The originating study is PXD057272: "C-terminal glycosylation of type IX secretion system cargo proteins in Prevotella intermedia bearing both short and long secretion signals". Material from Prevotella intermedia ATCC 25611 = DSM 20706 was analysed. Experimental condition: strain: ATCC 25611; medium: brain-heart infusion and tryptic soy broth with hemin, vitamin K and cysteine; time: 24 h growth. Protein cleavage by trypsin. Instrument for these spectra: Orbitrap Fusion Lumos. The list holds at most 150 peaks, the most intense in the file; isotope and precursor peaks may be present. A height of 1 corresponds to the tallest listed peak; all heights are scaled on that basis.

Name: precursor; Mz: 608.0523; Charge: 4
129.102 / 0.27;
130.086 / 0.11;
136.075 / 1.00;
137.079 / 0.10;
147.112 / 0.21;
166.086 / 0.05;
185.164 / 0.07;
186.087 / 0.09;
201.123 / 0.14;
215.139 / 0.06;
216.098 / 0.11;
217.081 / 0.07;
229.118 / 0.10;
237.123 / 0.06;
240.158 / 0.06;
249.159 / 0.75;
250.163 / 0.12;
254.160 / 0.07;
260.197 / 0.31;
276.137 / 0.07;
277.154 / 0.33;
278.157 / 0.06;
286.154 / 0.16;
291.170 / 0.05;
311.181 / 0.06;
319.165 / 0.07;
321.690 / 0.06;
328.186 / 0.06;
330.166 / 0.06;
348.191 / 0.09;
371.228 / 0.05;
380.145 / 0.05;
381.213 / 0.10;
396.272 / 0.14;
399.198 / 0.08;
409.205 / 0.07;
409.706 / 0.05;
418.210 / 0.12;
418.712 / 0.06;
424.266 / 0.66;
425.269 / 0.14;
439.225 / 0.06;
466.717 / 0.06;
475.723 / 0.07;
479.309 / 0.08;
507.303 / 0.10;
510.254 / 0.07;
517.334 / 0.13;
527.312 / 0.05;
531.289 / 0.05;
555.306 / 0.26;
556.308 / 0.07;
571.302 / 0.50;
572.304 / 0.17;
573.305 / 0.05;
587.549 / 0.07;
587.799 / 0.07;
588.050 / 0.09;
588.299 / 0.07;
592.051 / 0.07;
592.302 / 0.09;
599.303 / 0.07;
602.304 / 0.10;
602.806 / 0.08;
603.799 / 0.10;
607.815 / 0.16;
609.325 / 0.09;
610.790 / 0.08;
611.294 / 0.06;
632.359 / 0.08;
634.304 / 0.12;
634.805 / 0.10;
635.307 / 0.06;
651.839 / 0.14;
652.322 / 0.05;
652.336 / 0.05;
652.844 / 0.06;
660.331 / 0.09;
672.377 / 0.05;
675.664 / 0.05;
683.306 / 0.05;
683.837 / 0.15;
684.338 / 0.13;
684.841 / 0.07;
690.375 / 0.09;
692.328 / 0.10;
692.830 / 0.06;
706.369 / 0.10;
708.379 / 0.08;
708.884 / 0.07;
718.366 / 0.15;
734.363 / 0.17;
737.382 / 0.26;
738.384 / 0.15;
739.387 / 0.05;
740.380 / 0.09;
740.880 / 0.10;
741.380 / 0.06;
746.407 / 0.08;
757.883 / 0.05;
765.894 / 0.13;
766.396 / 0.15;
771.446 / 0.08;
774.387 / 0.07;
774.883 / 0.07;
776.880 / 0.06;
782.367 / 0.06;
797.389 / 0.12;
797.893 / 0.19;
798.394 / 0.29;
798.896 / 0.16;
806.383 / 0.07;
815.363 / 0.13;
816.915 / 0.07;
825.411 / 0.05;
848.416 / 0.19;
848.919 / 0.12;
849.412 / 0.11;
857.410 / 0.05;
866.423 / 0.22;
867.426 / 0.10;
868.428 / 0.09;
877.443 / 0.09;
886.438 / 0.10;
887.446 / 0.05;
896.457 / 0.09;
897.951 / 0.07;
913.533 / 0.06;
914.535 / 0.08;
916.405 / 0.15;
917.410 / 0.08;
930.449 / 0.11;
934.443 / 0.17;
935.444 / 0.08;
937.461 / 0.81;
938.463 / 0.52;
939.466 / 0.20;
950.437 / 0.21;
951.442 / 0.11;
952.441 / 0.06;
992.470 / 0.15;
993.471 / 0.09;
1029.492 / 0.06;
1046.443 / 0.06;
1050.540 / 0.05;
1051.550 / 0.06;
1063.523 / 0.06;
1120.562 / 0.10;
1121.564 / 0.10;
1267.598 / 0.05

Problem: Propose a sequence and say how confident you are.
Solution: RPGLM(ox)YTDLVM(ox)KDMNDKEIK
Certainty: 0.99
Other possibilities: n/a

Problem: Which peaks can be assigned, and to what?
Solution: y1-H2O (129.10); y1-NH3 (130.09); imm(Y) (136.08); imm(Y) isotope (137.08); y1 (147.11); int(DL-CO) (201.12); int(TD) (217.08); int(DL) (229.12); b2 (254.16); y2 (260.20); int(M(ox)K) (276.14); b5(2+) (286.15); b3 (311.18); int(DLV) (328.19); int(TDL) (330.17); y3-H2O (371.23); int(YTD) (380.15); a4 (396.27); b7-H2O(2+) (409.21); b7-H2O(2+) isotope (409.71); b7(2+) (418.21); b7(2+) isotope (418.71); b4 (424.27); b4 isotope (425.27); y7(2+) (439.23); b8-H2O(2+) (466.72); b8(2+) (475.72); b5-CH4SO (507.30); y4 (517.33); b5 (571.30); b5 isotope (572.30); b5 2nd isotope (573.31); p-CH4SO(4+) (592.05); p-CH4SO(4+) isotope (592.30); y10-CH4SO(2+) (602.30); y10-CH4SO(2+) isotope (602.81); p-NH3(4+) (603.80); y5 (632.36); y10(2+) (634.30); y10(2+) isotope (634.81); y10(2+) 2nd isotope (635.31); y11-CH4SO(2+) (651.84); y11-CH4SO(2+) isotope (652.34); y11-CH4SO(2+) 2nd isotope (652.84); y11(2+) (683.84); y11(2+) isotope (684.34); y11(2+) 2nd isotope (684.84); a6 (706.37); y12-CH4SO(2+) (708.38); y12-CH4SO(2+) isotope (708.88); b6 (734.36); y12(2+) (740.38); y12(2+) isotope (740.88); y12(2+) 2nd isotope (741.38); y6 (746.41); y13-CH4SO(2+) (765.89); y13-CH4SO(2+) isotope (766.40); b13(2+) (776.88); y13(2+) (797.89); y13(2+) isotope (798.39); y13(2+) 2nd isotope (798.90); y14(2+) (848.42); y14(2+) isotope (848.92); y7 (877.44); b8-CH4SO (886.44); b8-CH4SO isotope (887.45); b8 (950.44); b8 isotope (951.44); b8 2nd isotope (952.44); y8 (992.47); y8 isotope (993.47); b9 (1063.52); y9 (1120.56); y9 isotope (1121.56); y10 (1267.60)
Probable second peptide in the scan: YLAEGAVEYAK, charge 2, m/z 607.31; its peaks: b2 (277.15); b3 (348.19); y3 (381.21); y4 (510.25); y5 (609.33); y7 (737.38); y8 (866.42); y9 (937.46); y10 (1050.54)